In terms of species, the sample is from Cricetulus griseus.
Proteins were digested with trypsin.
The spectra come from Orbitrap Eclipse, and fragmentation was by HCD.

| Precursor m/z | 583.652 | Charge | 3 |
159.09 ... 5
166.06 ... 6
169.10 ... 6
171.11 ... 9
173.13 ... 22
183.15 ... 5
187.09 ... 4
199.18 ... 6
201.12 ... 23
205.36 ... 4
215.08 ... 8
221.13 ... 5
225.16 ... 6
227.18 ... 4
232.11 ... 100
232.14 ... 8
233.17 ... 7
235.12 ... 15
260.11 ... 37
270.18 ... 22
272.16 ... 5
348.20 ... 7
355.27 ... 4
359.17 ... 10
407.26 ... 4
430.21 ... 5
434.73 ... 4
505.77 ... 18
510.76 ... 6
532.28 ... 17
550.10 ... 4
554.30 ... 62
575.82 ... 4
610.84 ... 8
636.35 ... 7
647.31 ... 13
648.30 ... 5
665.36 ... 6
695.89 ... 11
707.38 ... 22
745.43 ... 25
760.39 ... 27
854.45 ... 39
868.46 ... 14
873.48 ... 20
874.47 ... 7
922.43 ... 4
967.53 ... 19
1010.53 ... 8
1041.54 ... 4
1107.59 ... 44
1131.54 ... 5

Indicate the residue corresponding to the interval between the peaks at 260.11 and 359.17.
The match is valine (V): gap 99.06, residue mass 99.07.

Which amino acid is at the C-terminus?
Arginine, written R.

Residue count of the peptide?
The peptide is 17 residues long.

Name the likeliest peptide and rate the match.
C[+57.0215]VVAVLPHILDTGAAGR
Confidence: very strong

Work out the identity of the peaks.
| m/z | ion |
|---|---|
| 171.11 | VA internal |
| 199.18 | IL-CO internal |
| 227.18 | IL internal |
| 232.11 | a2 |
| 232.14 | y2 |
| 235.12 | PH internal |
| 260.11 | b2 |
| 270.18 | VVA internal |
| 348.20 | LPH internal |
| 359.17 | b3 |
| 430.21 | b4 |
| 505.77 | y10++ |
| 532.28 | y6 |
| 554.30 | y11++ |
| 610.84 | y12++ |
| 647.31 | y7 |
| 695.89 | y14++ |
| 745.43 | y15++ |
| 760.39 | y8 |
| 873.48 | y9 |
| 1010.53 | y10 |
| 1107.59 | y11 |

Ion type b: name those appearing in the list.
b2, b3 and b4.

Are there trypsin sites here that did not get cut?
None present.